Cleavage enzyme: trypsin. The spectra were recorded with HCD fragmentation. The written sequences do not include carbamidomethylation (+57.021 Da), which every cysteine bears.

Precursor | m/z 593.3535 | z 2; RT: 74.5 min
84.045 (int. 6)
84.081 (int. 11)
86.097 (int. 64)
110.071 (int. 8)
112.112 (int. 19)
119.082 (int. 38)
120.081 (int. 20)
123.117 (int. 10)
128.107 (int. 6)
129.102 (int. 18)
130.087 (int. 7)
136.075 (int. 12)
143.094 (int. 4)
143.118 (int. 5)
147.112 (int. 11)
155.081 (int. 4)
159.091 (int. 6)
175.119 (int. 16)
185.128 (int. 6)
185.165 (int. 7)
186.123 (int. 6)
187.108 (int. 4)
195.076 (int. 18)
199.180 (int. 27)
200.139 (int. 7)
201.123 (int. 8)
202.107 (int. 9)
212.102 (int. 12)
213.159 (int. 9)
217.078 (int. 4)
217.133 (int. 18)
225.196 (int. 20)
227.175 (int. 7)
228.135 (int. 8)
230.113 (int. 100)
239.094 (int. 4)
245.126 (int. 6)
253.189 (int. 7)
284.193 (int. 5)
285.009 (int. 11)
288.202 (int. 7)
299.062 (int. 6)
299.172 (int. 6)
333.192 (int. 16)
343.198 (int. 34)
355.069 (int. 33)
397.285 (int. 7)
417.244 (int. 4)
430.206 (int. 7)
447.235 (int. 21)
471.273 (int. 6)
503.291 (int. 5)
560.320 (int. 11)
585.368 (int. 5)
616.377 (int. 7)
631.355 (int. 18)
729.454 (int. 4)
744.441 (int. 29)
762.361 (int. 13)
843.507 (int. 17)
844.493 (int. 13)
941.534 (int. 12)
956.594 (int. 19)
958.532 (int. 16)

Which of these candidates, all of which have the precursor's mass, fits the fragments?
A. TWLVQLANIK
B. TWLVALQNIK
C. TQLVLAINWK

Answer: C, TQLVLAINWK. Matched b and y ion counts: 1 for A, 1 for B and 10 for C.

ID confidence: near certain, 99%
Annotation: b(2) at 230.113, imm. L/I at 86.097, b(3) at 343.198, y(6) at 744.441, y(3) at 447.235, y(8) at 956.594, y(1)-18 at 129.102, y(5) at 631.355, y(7) at 843.507, y(2) at 333.192, b(2)-18 at 212.102, imm. K-17 at 84.081, y(1) at 147.112, y(4) at 560.320, int(LV) at 213.159, int(IN) at 228.135, int(LV-28) at 185.165, int(IN-28) at 200.139, y(3)-17 at 430.206, y(1)-17 at 130.087, imm. Q-17 at 84.045, int(LA) at 185.128, int(AIN) at 299.172, imm. W at 159.091